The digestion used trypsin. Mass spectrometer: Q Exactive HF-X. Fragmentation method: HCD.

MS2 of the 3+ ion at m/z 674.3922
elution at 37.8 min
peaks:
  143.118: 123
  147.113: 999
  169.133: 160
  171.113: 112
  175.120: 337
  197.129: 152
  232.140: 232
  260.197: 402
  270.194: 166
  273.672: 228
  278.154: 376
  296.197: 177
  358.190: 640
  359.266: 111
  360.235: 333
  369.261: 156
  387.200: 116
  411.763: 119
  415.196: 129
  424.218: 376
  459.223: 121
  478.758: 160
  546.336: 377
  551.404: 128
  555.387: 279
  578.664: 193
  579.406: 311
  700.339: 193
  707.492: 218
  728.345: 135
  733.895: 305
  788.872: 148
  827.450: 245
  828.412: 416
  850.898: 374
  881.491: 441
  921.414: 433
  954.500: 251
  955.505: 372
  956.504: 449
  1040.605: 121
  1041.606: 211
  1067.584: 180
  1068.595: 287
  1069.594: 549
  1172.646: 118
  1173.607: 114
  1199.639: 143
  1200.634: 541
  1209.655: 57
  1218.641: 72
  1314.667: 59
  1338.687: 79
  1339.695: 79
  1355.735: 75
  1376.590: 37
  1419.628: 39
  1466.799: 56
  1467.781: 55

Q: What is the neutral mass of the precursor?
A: 2020.155 Da; that is (m/z − 1.00728) times 3.

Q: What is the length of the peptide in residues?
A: Peptide length = 17 residues.

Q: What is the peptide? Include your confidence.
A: IRVPIKDEEEEKPVVIK 0.99

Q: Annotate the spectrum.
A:
147.113 y1+
260.197 y2+
270.194 b2+
296.197 int(PVV)
359.266 y3+
369.261 b3+
411.763 b7++
555.387 y5+
707.492 b6+
733.895 b12++
881.491 b15++
1199.639 y10+
1209.655 b10+
1314.667 y11+
1338.687 b11+
1339.695 b11+ iso1
1466.799 b12+

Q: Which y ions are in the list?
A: y1, y2, y3, y5, y10 and y11.

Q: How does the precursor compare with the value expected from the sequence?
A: Computed m/z 674.3929, giving -1.0 ppm error.

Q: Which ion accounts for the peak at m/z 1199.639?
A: The peak at m/z 1199.639 is y10+: the last 10 residues (EEEEKPVVIK), charge 1+.

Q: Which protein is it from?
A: Targeting protein for Xklp2 (Tpx2, A2APB8), residues 495 to 511.